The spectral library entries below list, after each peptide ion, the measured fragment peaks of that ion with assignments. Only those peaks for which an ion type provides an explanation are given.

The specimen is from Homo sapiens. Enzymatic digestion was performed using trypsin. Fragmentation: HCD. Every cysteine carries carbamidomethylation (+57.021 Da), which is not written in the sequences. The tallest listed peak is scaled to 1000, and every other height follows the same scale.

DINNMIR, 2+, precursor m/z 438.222
```text
175.119  119 = y1
201.123  1000 = a2
229.093  43 = int. NN
229.118  112 = b2
271.178  17 = y2-NH3
288.203  67 = y2
360.132  34 = int. NNM
419.243  78 = y3
516.259  34 = y4-NH3
533.287  180 = y4
630.304  147 = y5-NH3
647.330  802 = y5
```
Estimated confidence: very high, 99%

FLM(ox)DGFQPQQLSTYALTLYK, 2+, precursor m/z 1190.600
```text
101.071  187 = imm Q
120.081  1000 = imm F
129.102  454 = y1-H2O
130.086  166 = y1-NH3
136.076  587 = imm Y
147.113  220 = y1
226.119  542 = int. QP
233.165  452 = a2
261.126  182 = int. LM(ox)
261.159  172 = b2
263.070  750 = int. M(ox)D
310.178  709 = y2
320.091  487 = int. M(ox)DG
320.126  323 = int. DGF
354.178  974 = int. QPQ
376.153  226 = int. LM(ox)D
408.195  209 = b3
423.260  163 = y3
467.263  399 = int. PQQL
523.222  364 = b4
524.308  568 = y4
663.316  426 = b6-CH4SO
708.426  182 = y6
727.311  387 = b6
871.488  196 = y7
972.531  199 = y8
1059.569  562 = y9
1525.816  821 = y13
```
Estimated confidence: very high, 99%

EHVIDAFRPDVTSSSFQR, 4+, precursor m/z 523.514
```text
110.072  77 = imm H
120.082  182 = imm F
175.120  236 = y1
213.088  65 = int. PD
249.099  1000 = b2-H2O
267.110  465 = b2
286.152  140 = y2-NH3
303.179  293 = y2
348.168  516 = b3-H2O
366.179  490 = b3
369.190  74 = int. RPD
450.248  500 = y3
461.253  97 = b4-H2O
516.258  91 = int. FRPD
537.280  601 = y4
576.280  173 = b5-H2O
581.788  218 = b10-H2O^2+
590.793  122 = b10^2+
624.313  354 = y5
647.317  76 = b6-H2O
693.336  54 = y6-H2O
711.345  358 = y6
```
Estimated confidence: very high, 99%